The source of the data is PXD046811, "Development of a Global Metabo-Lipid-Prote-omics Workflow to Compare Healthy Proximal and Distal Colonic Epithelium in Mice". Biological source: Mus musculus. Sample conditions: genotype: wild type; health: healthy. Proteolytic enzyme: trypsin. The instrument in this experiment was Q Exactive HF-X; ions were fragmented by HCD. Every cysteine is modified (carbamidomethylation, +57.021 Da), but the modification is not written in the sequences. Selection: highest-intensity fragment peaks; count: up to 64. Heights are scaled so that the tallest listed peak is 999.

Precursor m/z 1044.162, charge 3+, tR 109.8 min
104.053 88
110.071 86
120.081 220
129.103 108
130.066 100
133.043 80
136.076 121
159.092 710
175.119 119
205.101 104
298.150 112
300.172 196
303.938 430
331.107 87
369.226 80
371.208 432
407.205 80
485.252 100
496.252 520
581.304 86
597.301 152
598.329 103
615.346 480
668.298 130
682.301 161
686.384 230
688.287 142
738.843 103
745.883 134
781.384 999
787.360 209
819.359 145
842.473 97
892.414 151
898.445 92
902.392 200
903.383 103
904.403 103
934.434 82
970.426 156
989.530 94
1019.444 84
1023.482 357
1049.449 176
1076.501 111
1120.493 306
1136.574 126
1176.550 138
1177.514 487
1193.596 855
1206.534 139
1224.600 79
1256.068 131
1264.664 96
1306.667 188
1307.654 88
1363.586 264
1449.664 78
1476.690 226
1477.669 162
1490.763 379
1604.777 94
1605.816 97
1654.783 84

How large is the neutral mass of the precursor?
The neutral mass is 3129.464 Da, from (m/z − 1.00728) × 3.

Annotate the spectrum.
298.150 is y3 +HAA, 496.252 is y5 +PT, 597.301 is y6 +T, 781.384 is y8 +PS, 1023.482 is y10 +NQ, 1136.574 is y11 +L, 1193.596 is y12 +G, 1306.667 is y13 +I, 1654.783 is y16 +CST, 688.287 is b6, 787.360 is b7 +V, 902.392 is b8 +D, 1049.449 is b9 +F, 1120.493 is b10 +A, 1177.514 is b11 +G, 1363.586 is b12 +W, 682.301 is b12++, 1476.690 is b13 +L, 738.843 is b13++, 892.414 is y9-NH3, 1176.550 is y12-NH3, 300.172 is internal-WL, 407.205 is internal-PTHA, 110.071 is Imm-H, 120.081 is Imm-F, 133.043 is Imm-C(cam), 159.092 is Imm-W

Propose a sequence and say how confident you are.
#1 RSDAEEVDFAGWLCSTIGLNQPSTPTHAA (prob. 99%)

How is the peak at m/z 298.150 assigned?
m/z 298.150 is identified as y3, representing the last 3 residues (HAA), charge 1+.

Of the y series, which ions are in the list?
y3, y5, y6, y8, y10, y11, y12, y13 and y16.

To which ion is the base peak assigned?
m/z 781.384 = y8; the last 8 residues (PSTPTHAA), charge 1+.

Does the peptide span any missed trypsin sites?
1 in total, after R1.